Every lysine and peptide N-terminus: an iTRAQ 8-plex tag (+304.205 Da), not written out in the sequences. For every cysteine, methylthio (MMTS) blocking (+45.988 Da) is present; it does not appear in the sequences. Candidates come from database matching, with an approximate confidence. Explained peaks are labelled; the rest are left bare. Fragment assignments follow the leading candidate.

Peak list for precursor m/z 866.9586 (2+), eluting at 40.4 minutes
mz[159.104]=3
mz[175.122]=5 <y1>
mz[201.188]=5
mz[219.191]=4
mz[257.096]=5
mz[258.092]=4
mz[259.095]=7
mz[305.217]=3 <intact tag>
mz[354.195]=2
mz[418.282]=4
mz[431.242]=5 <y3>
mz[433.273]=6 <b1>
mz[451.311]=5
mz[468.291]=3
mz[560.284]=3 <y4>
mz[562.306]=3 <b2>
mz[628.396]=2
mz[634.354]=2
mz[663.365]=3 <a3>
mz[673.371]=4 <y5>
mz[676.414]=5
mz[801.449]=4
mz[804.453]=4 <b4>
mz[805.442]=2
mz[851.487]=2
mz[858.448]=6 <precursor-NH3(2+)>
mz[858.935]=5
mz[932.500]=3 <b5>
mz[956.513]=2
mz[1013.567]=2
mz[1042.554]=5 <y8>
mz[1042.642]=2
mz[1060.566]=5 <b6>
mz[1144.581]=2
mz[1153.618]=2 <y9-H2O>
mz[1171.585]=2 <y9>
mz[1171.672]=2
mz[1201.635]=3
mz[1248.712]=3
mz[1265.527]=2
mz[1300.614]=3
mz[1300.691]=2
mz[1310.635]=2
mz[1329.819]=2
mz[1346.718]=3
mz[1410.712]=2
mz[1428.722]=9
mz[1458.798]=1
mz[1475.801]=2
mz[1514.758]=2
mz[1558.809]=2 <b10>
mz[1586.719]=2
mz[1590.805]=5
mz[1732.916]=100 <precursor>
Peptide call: QEELQQLEQQR
Est. probability: 0.99
Mods: only the fixed ones
Molecular formula: C65[13C]7H121N22[15N]O26
Calculated mass: 1731.9058 Da
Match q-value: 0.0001
From protein: Plectin (PLEC, Q15149)
Location: 2707-2717
Neutral mass: 1731.903 Da
Order not shown by the fragments: none

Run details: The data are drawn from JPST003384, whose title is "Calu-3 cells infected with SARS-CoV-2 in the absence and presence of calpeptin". Origin (species): Homo sapiens. Experimental condition: strain: Calu-3; material: cells. Proteolysis was carried out with trypsin. Instrument of acquisition: TripleTOF 5600.